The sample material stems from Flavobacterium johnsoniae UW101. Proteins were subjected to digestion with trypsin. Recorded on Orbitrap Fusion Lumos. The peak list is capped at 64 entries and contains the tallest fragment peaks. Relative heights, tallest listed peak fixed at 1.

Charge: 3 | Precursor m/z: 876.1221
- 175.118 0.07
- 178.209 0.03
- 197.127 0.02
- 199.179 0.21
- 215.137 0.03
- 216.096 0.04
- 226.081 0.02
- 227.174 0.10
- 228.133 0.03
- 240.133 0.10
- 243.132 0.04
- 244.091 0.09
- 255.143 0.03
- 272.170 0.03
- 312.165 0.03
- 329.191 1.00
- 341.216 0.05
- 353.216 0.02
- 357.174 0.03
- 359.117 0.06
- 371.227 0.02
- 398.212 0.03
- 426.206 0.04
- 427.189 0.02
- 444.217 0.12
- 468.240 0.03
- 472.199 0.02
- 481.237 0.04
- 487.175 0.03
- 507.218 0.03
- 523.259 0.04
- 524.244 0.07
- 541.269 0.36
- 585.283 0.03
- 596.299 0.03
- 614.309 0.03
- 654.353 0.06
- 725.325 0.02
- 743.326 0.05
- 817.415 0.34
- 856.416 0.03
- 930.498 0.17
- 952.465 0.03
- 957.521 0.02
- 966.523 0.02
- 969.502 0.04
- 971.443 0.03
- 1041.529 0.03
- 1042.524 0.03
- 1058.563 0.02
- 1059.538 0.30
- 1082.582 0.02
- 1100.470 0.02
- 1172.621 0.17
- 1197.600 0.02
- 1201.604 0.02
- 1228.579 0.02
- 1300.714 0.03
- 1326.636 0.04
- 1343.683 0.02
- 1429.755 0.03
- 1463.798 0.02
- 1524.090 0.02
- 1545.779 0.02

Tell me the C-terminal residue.
The residue is arginine (R).

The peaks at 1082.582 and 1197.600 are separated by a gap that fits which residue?
The difference is 115.018, which corresponds to aspartate (D), residue mass 115.027.

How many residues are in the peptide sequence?
The peptide has 22 residues.

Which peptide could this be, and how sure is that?
1. LLNEDQKQLDEKLEIYIPN[Deamidated]GPR	0.99

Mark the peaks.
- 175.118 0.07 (y1+)
- 178.209 0.03 (unassigned)
- 197.127 0.02 (unassigned)
- 199.179 0.21 (a2+)
- 215.137 0.03 (internal LE-CO)
- 216.096 0.04 (internal NE-CO)
- 226.081 0.02 (internal NE-H2O)
- 227.174 0.10 (b2+)
- 228.133 0.03 (internal LN)
- 240.133 0.10 (unassigned)
- 243.132 0.04 (internal LE)
- 244.091 0.09 (internal NE)
- 255.143 0.03 (y2-NH3+)
- 272.170 0.03 (y2+)
- 312.165 0.03 (y3-NH3+)
- 329.191 1.00 (y3+)
- 341.216 0.05 (b3+)
- 353.216 0.02 (internal EKL-H2O)
- 357.174 0.03 (internal LNE)
- 359.117 0.06 (internal NED)
- 371.227 0.02 (internal EKL)
- 398.212 0.03 (unassigned)
- 426.206 0.04 (y4-H2O+)
- 427.189 0.02 (y4-NH3+)
- 444.217 0.12 (y4+)
- 468.240 0.03 (unassigned)
- 472.199 0.02 (internal LNED)
- 481.237 0.04 (unassigned)
- 487.175 0.03 (internal NEDQ)
- 507.218 0.03 (unassigned)
- 523.259 0.04 (unassigned)
- 524.244 0.07 (y5-NH3+)
- 541.269 0.36 (y5+)
- 585.283 0.03 (b5+)
- 596.299 0.03 (unassigned)
- 614.309 0.03 (unassigned)
- 654.353 0.06 (y6+)
- 725.325 0.02 (unassigned)
- 743.326 0.05 (unassigned)
- 817.415 0.34 (y7+)
- 856.416 0.03 (unassigned)
- 930.498 0.17 (y8+)
- 952.465 0.03 (b8-NH3+)
- 957.521 0.02 (y16++)
- 966.523 0.02 (unassigned)
- 969.502 0.04 (b8+)
- 971.443 0.03 (unassigned)
- 1041.529 0.03 (y9-H2O+)
- 1042.524 0.03 (y9-H2O+ isotope)
- 1058.563 0.02 (unassigned)
- 1059.538 0.30 (y9+)
- 1082.582 0.02 (b9+)
- 1100.470 0.02 (unassigned)
- 1172.621 0.17 (y10+)
- 1197.600 0.02 (b10+)
- 1201.604 0.02 (unassigned)
- 1228.579 0.02 (unassigned)
- 1300.714 0.03 (y11+)
- 1326.636 0.04 (b11+)
- 1343.683 0.02 (unassigned)
- 1429.755 0.03 (y12+)
- 1463.798 0.02 (unassigned)
- 1524.090 0.02 (unassigned)
- 1545.779 0.02 (unassigned)